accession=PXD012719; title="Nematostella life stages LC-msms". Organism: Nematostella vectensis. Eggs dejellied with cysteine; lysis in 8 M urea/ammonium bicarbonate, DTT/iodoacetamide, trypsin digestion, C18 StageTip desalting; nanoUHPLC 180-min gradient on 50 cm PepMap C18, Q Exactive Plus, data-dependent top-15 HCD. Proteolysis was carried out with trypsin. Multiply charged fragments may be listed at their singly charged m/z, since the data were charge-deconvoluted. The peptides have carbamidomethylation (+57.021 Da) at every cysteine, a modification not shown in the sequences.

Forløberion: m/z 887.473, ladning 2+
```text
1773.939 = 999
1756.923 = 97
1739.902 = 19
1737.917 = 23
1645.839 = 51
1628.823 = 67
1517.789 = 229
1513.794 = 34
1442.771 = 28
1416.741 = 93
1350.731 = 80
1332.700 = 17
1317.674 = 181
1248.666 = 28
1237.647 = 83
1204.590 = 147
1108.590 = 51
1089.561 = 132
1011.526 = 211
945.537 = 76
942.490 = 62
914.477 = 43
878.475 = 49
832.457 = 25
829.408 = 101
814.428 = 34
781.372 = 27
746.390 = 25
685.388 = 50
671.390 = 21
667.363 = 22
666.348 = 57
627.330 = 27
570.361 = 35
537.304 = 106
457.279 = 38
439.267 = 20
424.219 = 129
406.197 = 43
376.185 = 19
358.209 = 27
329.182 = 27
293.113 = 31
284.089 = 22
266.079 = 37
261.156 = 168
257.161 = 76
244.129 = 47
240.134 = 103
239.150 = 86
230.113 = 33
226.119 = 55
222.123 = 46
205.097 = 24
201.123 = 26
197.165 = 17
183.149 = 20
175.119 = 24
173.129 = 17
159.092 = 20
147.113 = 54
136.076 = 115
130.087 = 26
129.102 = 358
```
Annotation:
1773.939	prec
129.102	y1-18
1517.789	y12
1317.674	y10
261.156	y2
1204.590	y9
1089.561	y8
424.219	y3
136.076	imm(Y)
537.304	y4
240.134	b2-17
829.408	y6
1416.741	y11
239.150	b2-18
1237.647	b10
1350.731	b11
257.161	b2
945.537	b8
1628.823	y13-17
942.490	y7
666.348	y5
147.113	y1
1645.839	y13
685.388	b6
878.475	prec-18^2
244.129	y2-17
406.197	int LYE
457.279	b4
570.361	b5
1513.794	b12
814.428	b13^2
230.113	int QT
293.113	int YE
329.182	int QTV
358.209	b3
130.087	y1-17
201.123	int TV
832.457	b7
439.267	b4-18
376.185	int LDF
173.129	int TV-28
Suggested sequence: KQTVLDFLYELYNK
Confidence: 0.99
Monoisotopic mass: 1772.9349 Da
Share of listed intensity explained: 82%
Residues whose order the peaks leave open: none